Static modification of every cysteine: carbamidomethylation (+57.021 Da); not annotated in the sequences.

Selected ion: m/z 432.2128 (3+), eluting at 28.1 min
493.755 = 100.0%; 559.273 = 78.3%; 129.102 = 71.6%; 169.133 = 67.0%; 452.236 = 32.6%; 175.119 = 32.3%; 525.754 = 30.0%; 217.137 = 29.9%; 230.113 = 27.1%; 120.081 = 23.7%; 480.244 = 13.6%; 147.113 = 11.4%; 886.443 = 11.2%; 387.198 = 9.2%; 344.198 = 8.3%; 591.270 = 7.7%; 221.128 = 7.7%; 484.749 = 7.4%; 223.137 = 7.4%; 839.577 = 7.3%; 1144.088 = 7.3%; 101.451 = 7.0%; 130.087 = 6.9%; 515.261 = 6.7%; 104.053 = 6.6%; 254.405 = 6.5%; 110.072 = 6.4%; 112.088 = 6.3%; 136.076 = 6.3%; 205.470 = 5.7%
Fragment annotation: y1 +R 175.119, y3(2+) +NR 223.137, y5(2+) +LE 344.198, y7(2+) +SE 452.236, y8(2+) +M[Oxidation] 525.754, y9(2+) +M 591.270, y7-NH3 886.443, y8-CH4SO(2+) 493.755, y9-CH4SO(2+) 559.273, a2 217.137, imm(M) 104.053, imm(R-NH3) 112.088
Rank 1: LMM[Oxidation]SELENRR
Estimated confidence: very high, 98%
Elemental formula: C51H91N17O18S2 | Error: -0.3 ppm | Cleavages seen: 6 of 9 | Organism: Homo sapiens | Observed mass: 1293.617 Da | Residues whose order the peaks leave open: S4-E5, L6-E7, N8-R9

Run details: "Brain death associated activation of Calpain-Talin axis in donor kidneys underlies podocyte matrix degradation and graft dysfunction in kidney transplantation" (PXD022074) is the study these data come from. The biological source of the sample is Homo sapiens. Sample details: run type: fraction series; material: kidney cortex biopsy, pooled; fraction: gel slice 19. Proteolytic enzyme: trypsin. Spectra were acquired on Q Exactive HF.